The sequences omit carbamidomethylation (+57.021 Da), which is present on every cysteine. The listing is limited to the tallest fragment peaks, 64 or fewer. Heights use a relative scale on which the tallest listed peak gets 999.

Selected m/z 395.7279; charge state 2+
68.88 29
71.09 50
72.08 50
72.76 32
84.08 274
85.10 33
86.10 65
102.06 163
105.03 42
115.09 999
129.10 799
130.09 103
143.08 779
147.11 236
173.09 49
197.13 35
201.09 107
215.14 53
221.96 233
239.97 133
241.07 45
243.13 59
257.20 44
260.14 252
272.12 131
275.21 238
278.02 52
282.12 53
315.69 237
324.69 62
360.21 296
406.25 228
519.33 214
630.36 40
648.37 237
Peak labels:
147.11: y1 +K
275.21: y2 +K
406.25: y3 +M
519.33: y4 +I
648.37: y5 +E
324.69: y5^2
360.21: y6^2 +A
143.08: b2 +AA
272.12: b3 +E
129.10: y1-H2O
130.09: y1-NH3
257.20: y2-H2O
630.36: y5-H2O
315.69: y5-H2O^2
115.09: a2
173.09: internal-AE-CO
201.09: internal-AE
215.14: internal-EI-CO
243.13: internal-EI
260.14: internal-MK
84.08: imm(K-NH3)
86.10: imm(L/I)
102.06: imm(E)
Peptide call: AAEIMKK
ID confidence: 99%
Chemical formula: C34H63N9O10S; Monoisotopic mass: 789.4419 Da; Precursor mass error: -0.8 ppm; Explained intensity: 88%; Bonds covered: 6 of 6; Protein match: Large ribosomal subunit protein uL22 (rplV, Q9HWE0); Location: 43-49; Measured neutral mass: 789.441 Da; Order not shown by the fragments: none

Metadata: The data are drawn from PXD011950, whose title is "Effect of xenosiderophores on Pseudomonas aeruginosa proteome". Sample: Pseudomonas aeruginosa PAO1. The digesting enzyme was trypsin. Spectra were acquired on Q Exactive.